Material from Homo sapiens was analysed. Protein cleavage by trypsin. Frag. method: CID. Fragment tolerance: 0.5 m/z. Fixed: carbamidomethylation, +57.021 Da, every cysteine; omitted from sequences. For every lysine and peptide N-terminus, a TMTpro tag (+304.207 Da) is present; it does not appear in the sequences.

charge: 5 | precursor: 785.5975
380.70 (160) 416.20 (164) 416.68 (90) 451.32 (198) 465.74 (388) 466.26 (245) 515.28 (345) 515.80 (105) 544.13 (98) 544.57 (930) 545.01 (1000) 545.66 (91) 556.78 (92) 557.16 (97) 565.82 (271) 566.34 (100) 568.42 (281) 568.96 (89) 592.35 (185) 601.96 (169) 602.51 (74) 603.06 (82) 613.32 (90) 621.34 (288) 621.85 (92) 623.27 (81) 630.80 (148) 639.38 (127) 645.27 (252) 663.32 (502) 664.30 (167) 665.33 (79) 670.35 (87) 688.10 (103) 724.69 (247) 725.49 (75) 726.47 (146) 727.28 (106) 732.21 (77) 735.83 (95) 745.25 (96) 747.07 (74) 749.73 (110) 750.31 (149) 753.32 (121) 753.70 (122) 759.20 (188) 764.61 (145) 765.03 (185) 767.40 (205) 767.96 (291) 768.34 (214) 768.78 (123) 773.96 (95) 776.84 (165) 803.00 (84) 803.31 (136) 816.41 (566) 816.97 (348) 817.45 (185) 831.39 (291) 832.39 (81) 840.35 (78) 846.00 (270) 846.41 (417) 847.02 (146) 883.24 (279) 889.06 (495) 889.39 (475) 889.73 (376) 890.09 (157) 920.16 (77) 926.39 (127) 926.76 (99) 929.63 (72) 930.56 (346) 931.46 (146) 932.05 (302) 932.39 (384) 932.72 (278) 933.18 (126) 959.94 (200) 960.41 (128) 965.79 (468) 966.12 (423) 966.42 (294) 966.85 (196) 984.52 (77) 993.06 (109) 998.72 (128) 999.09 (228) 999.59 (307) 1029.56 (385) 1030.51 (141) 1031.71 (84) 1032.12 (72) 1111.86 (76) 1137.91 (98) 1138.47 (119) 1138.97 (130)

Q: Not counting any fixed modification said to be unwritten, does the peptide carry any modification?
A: No reportable modification.

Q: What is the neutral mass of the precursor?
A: Neutral mass: 3922.951 Da; formula: (m/z − 1.00728) × 5.

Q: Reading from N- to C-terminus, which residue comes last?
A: K, that is, lysine.

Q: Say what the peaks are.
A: y1 at 451.32, b3 at 592.35, b4-H2O or y15+++ at 645.27, b4 at 663.32, b4 M+1 at 664.30, y12++ at 816.41, b6 at 831.39, b6 M+1 at 832.39, y20+++ at 846.41, y21+++ at 889.39, b7 at 930.56, b7 M+1 at 931.46, b15++ at 932.05, y23+++ at 965.79, b8 at 1029.56, b8 M+1 at 1030.51

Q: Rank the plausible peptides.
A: GTEAPAVVTEEEDDDEETAPPVIAPRPDHTK, probability 99%

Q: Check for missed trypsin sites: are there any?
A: There are none.

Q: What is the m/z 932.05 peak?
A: mz=932.05; ion=b15++; description=the first 15 residues (GTEAPAVVTEEEDDD), charge 2+

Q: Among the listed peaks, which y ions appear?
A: y1, y12, y20, y21 and y23.

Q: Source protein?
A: Serine/threonine-protein kinase PAK 2 (PAK2, Q13177), residues 161 to 191.